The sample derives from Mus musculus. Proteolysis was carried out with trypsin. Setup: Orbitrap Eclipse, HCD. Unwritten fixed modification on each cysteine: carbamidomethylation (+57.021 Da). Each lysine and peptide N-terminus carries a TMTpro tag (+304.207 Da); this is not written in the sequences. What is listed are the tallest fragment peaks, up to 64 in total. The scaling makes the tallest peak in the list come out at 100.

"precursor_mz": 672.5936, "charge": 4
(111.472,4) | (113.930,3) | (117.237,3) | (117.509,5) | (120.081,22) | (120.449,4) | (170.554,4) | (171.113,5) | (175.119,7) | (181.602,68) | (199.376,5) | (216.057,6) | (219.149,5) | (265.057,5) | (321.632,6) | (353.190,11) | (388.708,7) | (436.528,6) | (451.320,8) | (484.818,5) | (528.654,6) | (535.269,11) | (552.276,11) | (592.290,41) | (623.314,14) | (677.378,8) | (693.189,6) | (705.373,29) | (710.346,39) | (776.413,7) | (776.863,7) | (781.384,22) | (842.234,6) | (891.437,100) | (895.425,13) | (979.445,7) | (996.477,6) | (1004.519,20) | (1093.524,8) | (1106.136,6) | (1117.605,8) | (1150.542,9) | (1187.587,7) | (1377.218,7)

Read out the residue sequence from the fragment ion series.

For the precursor at m/z 672.5936 in charge state 4+, the neutral mass is 2686.345 Da.

y ions, from the C-terminus, starting at water plus a proton (19.018):
y1 175.119: +156.101 = R
y? 552.276: +377.157 = an unassigned stretch
y? 623.314: +71.038 = A
y? 710.346: +87.032 = S
y? 781.384: +71.038 = A
y? 895.425: +114.041 = N
y? 996.477: +101.052 = T
y? 1093.524: +97.047 = P
y? 1150.542: +57.018 = G
The last y ion falls 1536.81 short of MH+, which corresponds to an unassigned stretch

For the b series, read from the N-terminus and start from a proton (1.007):
b2 535.269: +534.262 = a mass that would fit D + D, after taking off the terminal +304.21
b3 592.290: +57.021 = G
b4 705.373: +113.083 = L/I
b5 776.413: +71.040 = A
b6 891.437: +115.024 = D
b7 1004.519: +113.082 = L/I
b8 1117.605: +113.086 = L/I

b 1117.605 plus y 1150.542 differs from the neutral mass plus two protons by 420.21 = an unassigned stretch

Putting the steps together: (534.262 Da)GLADLL(420.21 Da)GPTNASA(377.157 Da)R. This is not a full sequence. Read L as L or I.

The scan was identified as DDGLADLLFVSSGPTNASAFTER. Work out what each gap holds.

The gap of 534.262 is [+304.2071]-DD, calculated 534.261.
The gap of 420.21 is FVSS, calculated 420.201.
The gap of 377.157 is FTE, calculated 377.159.
Peptide mass: 2686.341 Da (calculated).

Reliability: 99%
Peak identities: 175.12 [y1]; 552.28 [y4]; 623.31 [y5]; 710.35 [y6]; 781.38 [y7]; 895.43 [y8]; 996.48 [y9]; 1093.52 [y10]; 1150.54 [y11]; 535.27 [b2]; 592.29 [b3]; 705.37 [b4]; 776.41 [b5]; 891.44 [b6]; 1004.52 [b7]; 1117.61 [b8]; 979.45 [y9-NH3]; 677.38 [a4]; 171.11 [GL internal]; 120.08 [immonium F]